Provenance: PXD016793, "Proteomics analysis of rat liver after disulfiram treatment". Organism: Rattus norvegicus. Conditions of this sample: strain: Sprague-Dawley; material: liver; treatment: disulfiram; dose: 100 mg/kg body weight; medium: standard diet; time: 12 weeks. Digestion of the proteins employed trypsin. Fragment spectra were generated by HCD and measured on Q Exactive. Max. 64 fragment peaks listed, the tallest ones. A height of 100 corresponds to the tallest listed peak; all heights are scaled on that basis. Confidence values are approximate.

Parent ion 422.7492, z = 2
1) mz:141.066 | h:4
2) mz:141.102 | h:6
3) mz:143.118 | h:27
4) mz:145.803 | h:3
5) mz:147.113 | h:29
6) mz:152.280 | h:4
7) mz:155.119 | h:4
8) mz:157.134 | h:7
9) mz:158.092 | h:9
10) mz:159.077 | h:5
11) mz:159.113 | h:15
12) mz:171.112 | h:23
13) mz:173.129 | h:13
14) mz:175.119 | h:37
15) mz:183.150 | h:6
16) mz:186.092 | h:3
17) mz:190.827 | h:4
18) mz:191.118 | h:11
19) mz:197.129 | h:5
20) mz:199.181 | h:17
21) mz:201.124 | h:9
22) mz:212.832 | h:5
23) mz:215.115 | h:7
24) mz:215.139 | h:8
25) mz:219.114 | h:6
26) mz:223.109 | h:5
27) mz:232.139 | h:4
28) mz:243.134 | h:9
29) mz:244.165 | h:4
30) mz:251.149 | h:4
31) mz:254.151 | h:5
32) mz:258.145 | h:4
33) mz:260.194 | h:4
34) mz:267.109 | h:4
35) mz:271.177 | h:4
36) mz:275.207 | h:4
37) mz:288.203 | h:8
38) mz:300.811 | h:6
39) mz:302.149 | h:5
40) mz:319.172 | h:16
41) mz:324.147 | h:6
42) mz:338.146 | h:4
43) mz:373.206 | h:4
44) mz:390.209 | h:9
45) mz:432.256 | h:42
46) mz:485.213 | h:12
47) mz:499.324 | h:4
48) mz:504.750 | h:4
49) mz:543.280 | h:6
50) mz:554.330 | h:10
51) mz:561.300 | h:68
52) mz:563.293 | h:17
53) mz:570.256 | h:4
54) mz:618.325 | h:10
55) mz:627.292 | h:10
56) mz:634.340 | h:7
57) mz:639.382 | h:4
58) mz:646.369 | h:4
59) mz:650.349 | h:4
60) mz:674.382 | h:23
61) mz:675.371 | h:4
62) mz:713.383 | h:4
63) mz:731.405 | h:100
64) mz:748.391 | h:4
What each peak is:
y1 +R	175.119
y2 +G	232.139
y3 +S	319.172
y4 +L	432.256
y5 +E	561.300
y6 +I	674.382
y7 +G	731.405
b2 +IG	171.112
y1-NH3	158.092
y2-NH3	215.115
y3-NH3	302.149
a2	143.118
int(LS-CO)	173.129
int(LS)	201.124
int(IE-CO)	215.139
int(IE)	243.134
int(LSG)	258.145
Top hit: IGIELSGR
Posterior probability: 99%
Modified residues: none; Bond coverage: 7 of 7; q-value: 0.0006; Protein's organism: Rattus norvegicus; Observed mass: 843.484 Da; Order not shown by the fragments: none